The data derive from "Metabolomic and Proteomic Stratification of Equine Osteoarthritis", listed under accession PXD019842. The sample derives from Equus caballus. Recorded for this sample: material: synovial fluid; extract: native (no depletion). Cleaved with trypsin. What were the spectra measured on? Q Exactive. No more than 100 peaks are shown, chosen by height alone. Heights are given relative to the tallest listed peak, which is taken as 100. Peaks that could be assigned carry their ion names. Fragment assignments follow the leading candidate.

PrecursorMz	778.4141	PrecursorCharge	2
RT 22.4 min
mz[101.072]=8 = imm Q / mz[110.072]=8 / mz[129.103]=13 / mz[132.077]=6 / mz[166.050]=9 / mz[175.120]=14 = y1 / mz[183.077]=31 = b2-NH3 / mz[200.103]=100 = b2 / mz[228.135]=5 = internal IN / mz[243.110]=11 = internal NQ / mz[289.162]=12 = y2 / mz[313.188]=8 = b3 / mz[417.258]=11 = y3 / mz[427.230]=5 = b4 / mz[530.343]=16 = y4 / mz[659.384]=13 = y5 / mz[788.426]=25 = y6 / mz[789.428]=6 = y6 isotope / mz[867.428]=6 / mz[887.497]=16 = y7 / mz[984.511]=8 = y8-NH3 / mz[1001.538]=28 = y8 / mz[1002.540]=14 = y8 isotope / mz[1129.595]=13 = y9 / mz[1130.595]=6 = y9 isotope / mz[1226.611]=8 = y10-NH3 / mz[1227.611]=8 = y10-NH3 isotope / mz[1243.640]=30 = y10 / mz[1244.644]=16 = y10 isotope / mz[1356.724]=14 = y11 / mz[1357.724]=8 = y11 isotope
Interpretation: AQINQNVEELKNR, 99%
Modifications: none
Chemical formula: C64H110N22O23
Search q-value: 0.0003
Source protein: Apolipoprotein A-IV (APOA4, F6RZ27)
Protein positions: 191-203
Measured neutral mass: 1554.814 Da
Order taken from the database: A1-Q2